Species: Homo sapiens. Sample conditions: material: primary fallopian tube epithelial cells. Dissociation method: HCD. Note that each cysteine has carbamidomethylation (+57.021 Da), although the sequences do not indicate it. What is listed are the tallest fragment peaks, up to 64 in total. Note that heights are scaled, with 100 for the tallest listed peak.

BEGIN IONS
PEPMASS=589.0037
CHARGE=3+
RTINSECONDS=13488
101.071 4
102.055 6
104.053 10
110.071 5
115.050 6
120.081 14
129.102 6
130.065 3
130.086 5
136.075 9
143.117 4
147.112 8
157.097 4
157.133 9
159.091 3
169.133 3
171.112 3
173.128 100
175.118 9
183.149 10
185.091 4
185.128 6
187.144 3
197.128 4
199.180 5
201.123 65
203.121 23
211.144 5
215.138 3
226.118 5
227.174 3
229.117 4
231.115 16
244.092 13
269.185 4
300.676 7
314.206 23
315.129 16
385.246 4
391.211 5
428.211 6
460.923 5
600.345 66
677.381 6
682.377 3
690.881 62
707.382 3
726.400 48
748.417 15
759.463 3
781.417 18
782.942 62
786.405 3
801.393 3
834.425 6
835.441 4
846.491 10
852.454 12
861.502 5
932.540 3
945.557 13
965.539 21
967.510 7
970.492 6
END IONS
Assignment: SLLAPLRLDADPSLQR [90%]
Modified residues: none
Intensity explained: 61%
Cleavages seen: 6 of 15
Protein match: Keratin, type II cytoskeletal 7 (KRT7, P08729)
Location: 71-86
Residues whose order the peaks leave open: S1-L2, P5-D9, A10-D11, P12-Q15
Peak assignments:
173.128	a2+
600.345	y5+
201.123	b2+
690.881	y12++
782.942	y14++
726.400	y13++
314.206	b3+
183.149	int(PL-CO)
157.133	int(LA-CO)
175.118	y1+
300.676	y5++
185.128	int(LA)
199.180	int(LL-CO)
211.144	int(PL)
185.091	int(PS)
101.071	Q immonium
157.097	int(PS-CO)
385.246	b4+
229.117	int(LD)
786.405	y7+
227.174	int(LL)